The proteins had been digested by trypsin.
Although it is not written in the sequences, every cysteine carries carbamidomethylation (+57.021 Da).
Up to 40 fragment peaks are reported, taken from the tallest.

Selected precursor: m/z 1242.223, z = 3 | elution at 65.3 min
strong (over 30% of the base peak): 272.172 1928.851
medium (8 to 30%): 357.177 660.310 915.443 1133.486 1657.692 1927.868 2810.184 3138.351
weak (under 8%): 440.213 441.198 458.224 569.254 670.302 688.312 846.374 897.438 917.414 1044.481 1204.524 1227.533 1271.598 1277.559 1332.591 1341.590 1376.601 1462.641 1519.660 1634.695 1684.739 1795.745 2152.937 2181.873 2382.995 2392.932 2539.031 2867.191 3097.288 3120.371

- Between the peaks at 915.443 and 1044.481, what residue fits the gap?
  That is a gap of 129.038, so it matches glutamate (E) (residue mass 129.043).

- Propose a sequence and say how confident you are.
  DQLTETNLEQVADDSHPPQTETAASEAADSWDPR
Probability: 99%
Other contenders: nothing close

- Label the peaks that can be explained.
  272.172 is y2, 357.177 is b3, 440.213 is b4-H2O, 441.198 is b4-NH3, 458.224 is b4, 569.254 is b5-H2O, 660.310 is y5, 670.302 is b6-H2O, 688.312 is b6, 846.374 is y7, 897.438 is b8-H2O, 915.443 is b8, 917.414 is y8, 1044.481 is b9, 1133.486 is y10, 1204.524 is y11, 1227.533 is y23 2+, 1271.598 is b11, 1332.591 is y25-NH3 2+, 1376.601 is y13, 1684.739 is y31 2+, 1928.851 is y18, 2152.937 is y20, 2382.995 is y22, 2810.184 is y26, 3120.371 is y29-H2O, 3138.351 is y29